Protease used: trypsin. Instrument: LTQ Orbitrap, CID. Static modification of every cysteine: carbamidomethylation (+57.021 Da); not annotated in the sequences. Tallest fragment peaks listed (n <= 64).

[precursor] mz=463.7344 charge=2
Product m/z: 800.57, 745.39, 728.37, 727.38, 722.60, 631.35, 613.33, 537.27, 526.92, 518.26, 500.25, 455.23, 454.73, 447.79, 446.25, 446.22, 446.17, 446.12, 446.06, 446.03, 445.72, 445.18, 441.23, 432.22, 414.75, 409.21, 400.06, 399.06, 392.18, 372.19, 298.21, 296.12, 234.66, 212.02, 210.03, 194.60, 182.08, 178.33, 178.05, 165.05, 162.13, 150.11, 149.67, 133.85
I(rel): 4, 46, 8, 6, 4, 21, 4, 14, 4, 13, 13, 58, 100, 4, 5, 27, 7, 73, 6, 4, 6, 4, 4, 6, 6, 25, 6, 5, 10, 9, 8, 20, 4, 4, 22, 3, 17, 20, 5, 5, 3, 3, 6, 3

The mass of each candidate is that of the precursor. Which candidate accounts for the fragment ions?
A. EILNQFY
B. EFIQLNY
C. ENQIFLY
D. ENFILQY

Answer B: EFIQLNY. Tally of matched b and y ions: 2 for A, 7 for B, 2 for C and 2 for D.

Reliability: 0.95
Ions assigned: 182.08 y1 | 296.12 y2 | 372.19 b3-H2O | 392.18 y3-NH3 | 409.21 y3 | 454.73 precursor-H2O++ | 455.23 precursor-NH3++ | 500.25 b4-H2O | 518.26 b4 | 537.27 y4 | 613.33 b5-H2O | 631.35 b5 | 727.38 b6-H2O | 745.39 b6